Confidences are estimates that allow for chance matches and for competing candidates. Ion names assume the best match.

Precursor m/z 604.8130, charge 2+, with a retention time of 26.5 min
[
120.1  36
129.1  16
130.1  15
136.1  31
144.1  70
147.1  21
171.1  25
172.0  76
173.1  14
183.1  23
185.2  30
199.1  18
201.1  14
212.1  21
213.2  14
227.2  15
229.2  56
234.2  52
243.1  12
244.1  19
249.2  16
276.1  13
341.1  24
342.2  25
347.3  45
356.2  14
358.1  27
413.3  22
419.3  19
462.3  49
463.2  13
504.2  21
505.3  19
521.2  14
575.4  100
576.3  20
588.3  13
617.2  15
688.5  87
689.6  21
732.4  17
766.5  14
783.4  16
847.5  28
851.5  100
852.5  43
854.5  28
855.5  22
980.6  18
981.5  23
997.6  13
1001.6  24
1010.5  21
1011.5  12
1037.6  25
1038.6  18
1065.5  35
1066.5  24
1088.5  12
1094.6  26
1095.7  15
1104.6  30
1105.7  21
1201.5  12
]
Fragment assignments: 129.1 y(1)-H2O, 136.1 imm. Y, 144.1 a(2), 147.1 y(1), 172.0 b(2), 201.1 a(3), 212.1 b(3)-NH3, 229.2 b(3), 234.2 y(2), 341.1 b(4)-NH3, 347.3 y(3), 358.1 b(4), 462.3 y(4), 463.2 y(4) isotope, 504.2 b(5)-NH3, 521.2 b(5), 575.4 y(5), 576.3 y(5) isotope, 617.2 b(6)-NH3, 688.5 y(6), 689.6 y(6) isotope, 851.5 y(7), 852.5 y(7) isotope, 980.6 y(8), 1037.6 y(9), 1038.6 y(9) isotope, 1094.6 y(10), 1095.7 y(10) isotope
Possible sequences:
1) NGGEYILDISK | 99%
Mods: none; Elemental formula: C53H85N13O19; Calculated mass: 1207.6085 Da; Precursor mass error: +2.5 ppm; Intensity explained: 59%; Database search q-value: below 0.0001; Protein: Zn-dependent hydrolase of the beta-lactamase fold-like protein (Nmar_0163, A9A1T8); Stretches of unproven order: none

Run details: The sample under study is from Nitrosopumilus maritimus SCM1. The sample: strain: SCM1; material: whole cells; medium: trace metal clean medium with 1 mM ammonia. The protein sample was treated with trypsin for digestion. Spectra were acquired on Orbitrap Fusion. Expect fragment mass errors of up to 0.5 m/z.